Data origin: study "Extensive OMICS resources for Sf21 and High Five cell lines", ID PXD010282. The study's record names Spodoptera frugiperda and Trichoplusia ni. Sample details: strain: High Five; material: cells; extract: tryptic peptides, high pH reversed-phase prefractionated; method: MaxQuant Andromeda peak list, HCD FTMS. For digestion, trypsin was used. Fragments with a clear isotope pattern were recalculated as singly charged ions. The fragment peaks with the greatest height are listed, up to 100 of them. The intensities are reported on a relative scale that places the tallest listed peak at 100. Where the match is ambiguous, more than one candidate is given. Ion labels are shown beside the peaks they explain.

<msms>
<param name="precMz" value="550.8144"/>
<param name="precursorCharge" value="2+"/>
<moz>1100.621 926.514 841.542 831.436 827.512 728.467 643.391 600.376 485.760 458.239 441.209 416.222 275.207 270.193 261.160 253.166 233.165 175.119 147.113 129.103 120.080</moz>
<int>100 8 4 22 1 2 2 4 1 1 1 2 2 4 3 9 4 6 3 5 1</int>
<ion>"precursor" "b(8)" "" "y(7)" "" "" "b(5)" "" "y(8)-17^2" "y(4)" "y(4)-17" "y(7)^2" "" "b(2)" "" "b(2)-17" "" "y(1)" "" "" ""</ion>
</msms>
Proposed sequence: IRPYLPADR
Assignment confidence: good, 90%
Modified residues: none
Formula: C50H81N15O13
Mass error: +0.4 ppm
Matched intensity: 84%
Bond coverage: 3 of 8
From protein: Ubiquitin-like-conjugating enzyme ATG3 (LOC113493077, A0A7E5VEJ6)